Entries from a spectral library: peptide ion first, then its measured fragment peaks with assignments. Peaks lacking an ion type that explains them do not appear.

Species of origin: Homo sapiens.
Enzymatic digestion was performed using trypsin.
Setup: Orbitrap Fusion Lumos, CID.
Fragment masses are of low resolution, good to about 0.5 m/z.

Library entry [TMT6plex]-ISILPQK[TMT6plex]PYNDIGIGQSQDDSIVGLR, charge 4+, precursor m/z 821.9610
345.3	193	y3
444.3	119	y4
619.9	496	b7++
656.5	92	b4
759.6	87	y7
874.4	325	y8
881.4	119	b6
921.3	802	b12++
949.8	294	b13++
1002.4	121	y9
1006.4	999	b14++
1034.7	203	b15++
1089.5	129	y10
1098.8	449	b16++
1217.6	100	y11
1274.7	82	y12
Match confidence: firm

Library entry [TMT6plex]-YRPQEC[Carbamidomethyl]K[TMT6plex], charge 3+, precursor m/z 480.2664
359.2	243	y1-NH3
376.3	414	y1
393.3	609	b1
452.3	999	b5++
532.3	367	b6++ or b2-NH3
536.4	547	y2
537.4	55	y2 13C
549.3	136	b2
665.3	259	y3
Match confidence: firm

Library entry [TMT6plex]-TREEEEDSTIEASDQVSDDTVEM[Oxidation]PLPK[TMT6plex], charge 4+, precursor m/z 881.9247
415.9	165	y5++
473.4	733	y2
474.3	123	y2 13C
603.5	128	b8++
683.5	999	y4
684.5	166	y4 13C
710.6	761	b10++
774.9	410	b11++
830.6	92	y5
911.5	78	b14++
959.5	233	y6
960.3	150	y6 13C
975.8	134	b15++
1025.2	520	b16++
1110.2	110	y18++
1225.2	163	b20-H2O++
1274.8	72	y9
1283.8	501	b21++
1348.3	154	b22++
1421.8	393	b23++
Match confidence: firm

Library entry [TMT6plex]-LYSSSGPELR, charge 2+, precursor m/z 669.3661
271.2	39	y2-NH3
288.2	379	y2
315.3	82	a1
343.3	173	b1
478.3	33	a2
506.4	128	b2
514.4	64	y4
554.4	29	y5-NH3
593.4	96	b3
641.4	34	y6-NH3
658.4	47	y6
659.3	18	y6 13C
660.4	275	p-H2O++
680.4	49	b4
745.4	88	y7
767.5	106	b5
806.5	48	b6-H2O
824.5	241	b6
825.4	13	b6 13C
832.4	192	y8
833.4	20	y8 13C
977.5	21	y9-H2O
995.5	506	y9
996.5	44	y9 13C
1022.6	65	a8
1050.6	999	b8
1051.7	74	b8 13C
1135.6	22	a9
1163.6	145	b9
Match confidence: firm